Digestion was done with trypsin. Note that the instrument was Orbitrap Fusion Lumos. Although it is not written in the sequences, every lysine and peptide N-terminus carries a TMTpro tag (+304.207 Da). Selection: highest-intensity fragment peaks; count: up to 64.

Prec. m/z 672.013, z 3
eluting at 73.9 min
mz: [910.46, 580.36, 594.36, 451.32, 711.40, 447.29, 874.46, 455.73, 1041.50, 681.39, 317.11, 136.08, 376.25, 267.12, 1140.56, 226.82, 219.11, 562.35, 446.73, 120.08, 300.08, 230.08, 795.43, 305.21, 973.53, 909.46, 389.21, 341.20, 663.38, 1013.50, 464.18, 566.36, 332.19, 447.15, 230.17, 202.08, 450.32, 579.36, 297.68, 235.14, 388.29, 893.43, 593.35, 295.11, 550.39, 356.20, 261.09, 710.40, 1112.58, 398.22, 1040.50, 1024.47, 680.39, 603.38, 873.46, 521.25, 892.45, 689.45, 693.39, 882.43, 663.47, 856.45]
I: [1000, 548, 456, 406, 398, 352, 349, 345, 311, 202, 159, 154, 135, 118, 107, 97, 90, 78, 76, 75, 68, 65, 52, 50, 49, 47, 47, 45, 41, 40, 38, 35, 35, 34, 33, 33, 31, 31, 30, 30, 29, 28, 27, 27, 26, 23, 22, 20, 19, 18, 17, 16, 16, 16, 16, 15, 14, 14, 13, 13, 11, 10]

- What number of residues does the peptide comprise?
  Residue count: 12.

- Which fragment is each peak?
  120.08 = imm. F, 136.08 = imm. Y, 202.08 = SN internal, 219.11 = AF internal, 230.08 = ND internal, 261.09 = ME internal, 267.12 = YM-CO internal, 295.11 = YM internal, 305.21 = cleaved tag, 317.11 = SND internal, 356.20 = y3++, 376.25 = b1, 447.29 = b2, 451.32 = y1, 464.18 = FSND internal, 562.35 = y2-H2O, 566.36 = a3, 580.36 = y2, 594.36 = b3, 663.38 = b4-H2O, 681.39 = b4, 693.39 = y3-H2O, 711.40 = y3, 795.43 = b5, 856.45 = y4-H2O, 874.46 = y4, 892.45 = b6-H2O, 893.43 = b6-NH3, 910.46 = b6, 973.53 = y5, 1013.50 = a7, 1024.47 = b7-NH3, 1041.50 = b7, 1140.56 = b8

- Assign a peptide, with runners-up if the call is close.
  AAFSNDMVYMEK (0.99)

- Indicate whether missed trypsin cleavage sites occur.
  There are none.

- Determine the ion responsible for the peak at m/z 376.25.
  m/z 376.25 is b1: the first residue (A), charge 1+.